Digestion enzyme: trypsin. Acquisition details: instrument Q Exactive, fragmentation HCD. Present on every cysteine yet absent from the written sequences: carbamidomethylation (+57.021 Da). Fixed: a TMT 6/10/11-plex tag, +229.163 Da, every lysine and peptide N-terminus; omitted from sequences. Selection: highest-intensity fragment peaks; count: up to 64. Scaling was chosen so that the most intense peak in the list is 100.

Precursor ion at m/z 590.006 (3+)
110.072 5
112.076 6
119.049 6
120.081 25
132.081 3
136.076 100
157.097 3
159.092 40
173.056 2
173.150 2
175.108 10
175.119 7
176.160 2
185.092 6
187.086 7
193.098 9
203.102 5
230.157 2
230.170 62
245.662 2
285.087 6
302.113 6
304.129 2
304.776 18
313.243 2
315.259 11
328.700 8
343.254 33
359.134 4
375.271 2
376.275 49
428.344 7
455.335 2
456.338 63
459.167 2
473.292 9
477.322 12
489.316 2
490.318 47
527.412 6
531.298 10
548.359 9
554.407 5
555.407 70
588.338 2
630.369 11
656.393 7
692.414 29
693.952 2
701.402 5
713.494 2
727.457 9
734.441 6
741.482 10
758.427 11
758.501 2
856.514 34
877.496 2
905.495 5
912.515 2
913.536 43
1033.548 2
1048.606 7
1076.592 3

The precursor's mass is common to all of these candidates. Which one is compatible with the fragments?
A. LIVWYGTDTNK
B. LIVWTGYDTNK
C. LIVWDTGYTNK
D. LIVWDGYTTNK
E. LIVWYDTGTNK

Answer: D
Matched fragment ions of the b and y series: 7 for A, 7 for B, 9 for C, 11 for D and 7 for E.

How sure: 99%
Peak assignments: {"y1": 376.275, "y2": 490.318, "y2^2+": 245.662, "y4": 692.414, "b1": 343.254, "b2": 456.338, "b3": 555.407, "b4": 741.482, "b5": 856.514, "b6": 913.536, "b7": 1076.592, "y2-NH3": 473.292, "a1": 315.259, "a2": 428.344, "a3": 527.412, "a4": 713.494, "a7": 1048.606, "internal DG": 173.056, "internal TT-CO": 175.108, "internal TT-H2O": 185.092, "internal TT": 203.102, "internal WD": 302.113, "internal WDG": 359.134, "Imm-Y": 136.076, "Imm-W": 159.092, "cleaved tag": 230.170}